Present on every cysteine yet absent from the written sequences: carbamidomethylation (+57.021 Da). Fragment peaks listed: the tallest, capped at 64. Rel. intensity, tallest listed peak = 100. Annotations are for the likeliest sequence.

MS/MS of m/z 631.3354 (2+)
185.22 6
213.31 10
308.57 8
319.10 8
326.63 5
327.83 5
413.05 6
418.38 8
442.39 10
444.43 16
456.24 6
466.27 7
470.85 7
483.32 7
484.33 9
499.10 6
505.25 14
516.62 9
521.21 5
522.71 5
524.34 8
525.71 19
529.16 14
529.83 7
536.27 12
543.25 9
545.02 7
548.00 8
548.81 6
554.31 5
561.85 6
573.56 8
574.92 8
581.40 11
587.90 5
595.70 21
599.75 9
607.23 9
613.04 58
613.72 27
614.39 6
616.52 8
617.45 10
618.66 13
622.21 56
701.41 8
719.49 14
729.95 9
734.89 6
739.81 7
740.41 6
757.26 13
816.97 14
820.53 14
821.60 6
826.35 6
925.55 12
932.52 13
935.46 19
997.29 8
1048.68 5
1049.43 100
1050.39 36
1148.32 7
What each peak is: {"1049.43": "y(10)", "622.21": "precursor-H2O^2", "1050.39": "y(10) isotope", "935.46": "y(9)", "719.49": "y(7)", "505.25": "y(5)", "820.53": "y(8)", "757.26": "b(7)", "925.55": "b(9)-H2O", "442.39": "b(4)", "213.31": "b(2)", "543.25": "b(5)", "319.10": "y(3)", "574.92": "y(11)^2", "701.41": "y(7)-H2O", "418.38": "y(4)", "740.41": "b(7)-NH3", "185.22": "a(2)", "821.60": "y(8) isotope", "826.35": "b(8)-H2O"}
Candidate: IVNDTTLSVDGK
Posterior probability: 0.99
PTMs: none
Formula: C53H92N14O21
Theoretical neutral mass: 1260.6561 Da
Intensity explained: 45%
Cleavages seen: 8 of 11
Protein match: Glyceraldehyde-3-phosphate dehydrogenase (KP509_32G068400, A0A8T2QUK8)
Protein's organism: Ceratopteris richardii
Neutral mass: 1260.656 Da
Residues whose order the peaks leave open: T6-L7, D10-K12

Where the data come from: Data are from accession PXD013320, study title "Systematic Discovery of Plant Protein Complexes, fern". Derived from Ceratopteris richardii. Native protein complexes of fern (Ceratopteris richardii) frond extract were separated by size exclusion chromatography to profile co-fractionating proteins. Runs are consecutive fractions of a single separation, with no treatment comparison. Experimental condition: run type: fraction series; material: frond extract; extract: native extract, size exclusion chromatography. The proteins were cleaved with trypsin. Mass spectrometer: Orbitrap Fusion. Fragment m/z values are accurate only to about 0.5.